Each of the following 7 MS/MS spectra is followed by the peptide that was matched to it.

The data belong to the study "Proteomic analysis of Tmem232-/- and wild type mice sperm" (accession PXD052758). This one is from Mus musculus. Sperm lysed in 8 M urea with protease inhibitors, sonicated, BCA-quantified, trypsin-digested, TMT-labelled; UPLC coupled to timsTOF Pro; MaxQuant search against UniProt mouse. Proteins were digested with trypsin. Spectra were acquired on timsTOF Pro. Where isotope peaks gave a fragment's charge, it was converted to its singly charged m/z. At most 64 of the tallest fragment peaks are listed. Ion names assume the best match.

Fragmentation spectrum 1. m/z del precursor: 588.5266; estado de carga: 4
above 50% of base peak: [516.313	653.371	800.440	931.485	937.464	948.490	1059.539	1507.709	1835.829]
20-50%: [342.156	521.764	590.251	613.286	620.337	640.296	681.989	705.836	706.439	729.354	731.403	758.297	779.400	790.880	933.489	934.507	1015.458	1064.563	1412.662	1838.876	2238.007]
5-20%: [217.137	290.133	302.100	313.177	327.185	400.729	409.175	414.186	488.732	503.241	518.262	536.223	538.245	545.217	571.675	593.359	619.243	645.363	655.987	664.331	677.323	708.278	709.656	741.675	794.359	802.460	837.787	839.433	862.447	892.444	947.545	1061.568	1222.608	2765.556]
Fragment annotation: 516.313: y4, 653.371: y5, 327.185: y5++, 800.440: y6, 400.729: y6++, 931.485: y7, 1059.539: y8, 1222.608: y9, 677.323: y10++, 705.836: y11++, 1507.709: y12, 503.241: y12+++, 1835.829: y15, 2238.007: y18, 521.764: y8-NH3++, 414.186: b7-NH3++
Match: LNC(cam)KPC(cam)APGMYQMFHDLLR 0.99

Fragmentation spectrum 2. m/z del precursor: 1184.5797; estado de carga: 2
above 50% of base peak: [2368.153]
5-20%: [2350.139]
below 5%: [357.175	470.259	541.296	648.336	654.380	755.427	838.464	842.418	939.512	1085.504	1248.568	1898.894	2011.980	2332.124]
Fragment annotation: 648.336: y5, 842.418: y7, 1085.504: y9, 1248.568: y10, 1898.894: y16, 2011.980: y17, 357.175: b3, 470.259: b4, 541.296: b5, 654.380: b6, 755.427: b7, 838.464: b8-H2O, 939.512: b9-H2O, 2368.153: precursor
Match: ENLLALTTTYYNEGHC(cam)VLEK 0.90

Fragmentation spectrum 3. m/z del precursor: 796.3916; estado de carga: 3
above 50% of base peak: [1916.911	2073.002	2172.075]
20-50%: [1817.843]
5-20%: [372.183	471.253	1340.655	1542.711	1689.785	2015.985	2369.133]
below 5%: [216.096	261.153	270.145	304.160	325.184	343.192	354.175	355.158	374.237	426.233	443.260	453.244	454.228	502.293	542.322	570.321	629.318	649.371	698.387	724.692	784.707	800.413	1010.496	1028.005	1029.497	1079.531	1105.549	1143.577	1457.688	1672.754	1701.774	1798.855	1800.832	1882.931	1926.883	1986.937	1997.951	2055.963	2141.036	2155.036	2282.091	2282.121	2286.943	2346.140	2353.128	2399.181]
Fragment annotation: 261.153: y2, 374.237: y3, 502.293: y4, 649.371: y5, 325.184: y5++, 454.228: y7++, 1340.655: y10, 1542.711: y12, 1689.785: y13, 1817.843: y14, 1916.911: y15, 2015.985: y16, 2073.002: y17, 2172.075: y18, 724.692: y18+++, 216.096: b2, 372.183: b4, 471.253: b5, 570.321: b6, 698.387: b7, 1672.754: y13-NH3, 1800.832: y14-NH3, 1997.951: y16-H2O, 2055.963: y17-NH3, 1028.005: y17-H2O++, 2155.036: y18-NH3, 2282.121: y19-H2O, 354.175: b4-H2O, 355.158: b4-NH3, 453.244: b5-H2O, 1029.497: b10-H2O, 443.260: a5
Match: SQVGVVQFSDYNREEFQLNK 0.99

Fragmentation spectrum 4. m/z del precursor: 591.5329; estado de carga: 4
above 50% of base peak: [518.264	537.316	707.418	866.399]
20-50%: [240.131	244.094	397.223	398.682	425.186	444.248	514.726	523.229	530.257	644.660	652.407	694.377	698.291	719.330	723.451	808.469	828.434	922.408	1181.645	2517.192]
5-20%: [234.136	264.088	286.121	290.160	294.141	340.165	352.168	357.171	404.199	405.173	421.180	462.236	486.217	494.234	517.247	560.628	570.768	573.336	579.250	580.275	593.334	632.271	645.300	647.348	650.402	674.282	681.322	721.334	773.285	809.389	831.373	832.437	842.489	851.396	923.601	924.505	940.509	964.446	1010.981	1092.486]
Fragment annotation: 719.330: y6, 866.399: y7, 486.217: b5, 523.229: b10++, 425.186: y7-NH3++, 570.768: b11-H2O++
Match: HGPGHETPMTIPELFQESAER 0.90

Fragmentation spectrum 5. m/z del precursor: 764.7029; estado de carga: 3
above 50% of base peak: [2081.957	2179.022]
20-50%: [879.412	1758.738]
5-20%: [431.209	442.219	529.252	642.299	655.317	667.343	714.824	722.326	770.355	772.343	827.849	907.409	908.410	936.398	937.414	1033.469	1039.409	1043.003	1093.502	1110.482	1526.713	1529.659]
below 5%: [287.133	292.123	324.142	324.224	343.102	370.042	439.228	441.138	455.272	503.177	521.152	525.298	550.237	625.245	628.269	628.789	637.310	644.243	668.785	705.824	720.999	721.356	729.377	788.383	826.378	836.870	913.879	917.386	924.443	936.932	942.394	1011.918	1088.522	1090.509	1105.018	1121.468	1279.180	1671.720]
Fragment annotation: 642.299: y5, 770.355: y6, 907.409: y7, 1093.502: y9, 628.789: y10++, 1671.720: y14, 1758.738: y15, 2081.957: y18, 2179.022: y19, 287.133: y2-NH3, 705.824: y12-NH3++, 827.849: y14-NH3++, 324.224: internal PII
Match: LPPIISEDGNYSVHQNSHER 0.90

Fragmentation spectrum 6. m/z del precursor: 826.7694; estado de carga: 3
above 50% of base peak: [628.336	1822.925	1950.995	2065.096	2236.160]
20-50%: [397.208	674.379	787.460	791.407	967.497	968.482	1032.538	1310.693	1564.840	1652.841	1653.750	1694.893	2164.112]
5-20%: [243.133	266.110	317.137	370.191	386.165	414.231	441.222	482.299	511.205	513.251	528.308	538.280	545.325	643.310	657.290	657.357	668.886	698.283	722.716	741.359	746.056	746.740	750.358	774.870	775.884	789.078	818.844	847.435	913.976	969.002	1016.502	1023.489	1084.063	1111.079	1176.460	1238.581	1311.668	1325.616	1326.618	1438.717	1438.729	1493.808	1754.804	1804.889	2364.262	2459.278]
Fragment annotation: 674.379: y5, 787.460: y6, 1493.808: y12, 1564.840: y13, 847.435: y14++, 1822.925: y15, 1950.995: y16, 1032.538: y17++, 2236.160: y19, 746.056: y19+++, 243.133: b2, 528.308: b5, 1804.889: b16, 967.497: b17++, 657.357: y5-NH3, 397.208: b4-H2O, 1023.489: b18-NH3++, 386.165: internal QQE, 414.231: internal ATLQ
Match: LEATLQEEAAIQQEHLEELKR 0.99

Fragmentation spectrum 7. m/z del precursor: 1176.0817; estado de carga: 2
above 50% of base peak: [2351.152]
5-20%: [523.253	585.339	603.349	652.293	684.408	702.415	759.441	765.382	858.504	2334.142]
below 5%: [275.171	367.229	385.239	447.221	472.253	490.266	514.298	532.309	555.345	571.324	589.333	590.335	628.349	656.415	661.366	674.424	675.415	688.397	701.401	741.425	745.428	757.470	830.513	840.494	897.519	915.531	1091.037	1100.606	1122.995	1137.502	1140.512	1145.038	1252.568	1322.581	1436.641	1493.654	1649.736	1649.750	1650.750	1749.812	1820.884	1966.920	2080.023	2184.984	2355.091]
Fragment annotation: 275.171: y3, 523.253: y5, 652.293: y6, 765.382: y7, 1137.502: y10, 1322.581: y12, 1436.641: y13, 1493.654: y14, 1649.750: y16, 1966.920: y19, 2080.023: y20, 1091.037: y21++, 385.239: b4, 532.309: b5, 603.349: b6, 702.415: b7, 759.441: b8, 858.504: b9, 915.531: b10, 1100.606: b12, 367.229: b4-H2O, 514.298: b5-H2O, 585.339: b6-H2O, 684.408: b7-H2O, 741.425: b8-H2O, 840.494: b9-H2O, 897.519: b10-H2O, 674.424: a7, 830.513: a9, 2351.152: precursor, 1650.750: y16 M+1
Match: GITIFAVGVGNANQDELETM(ox)AGK 0.99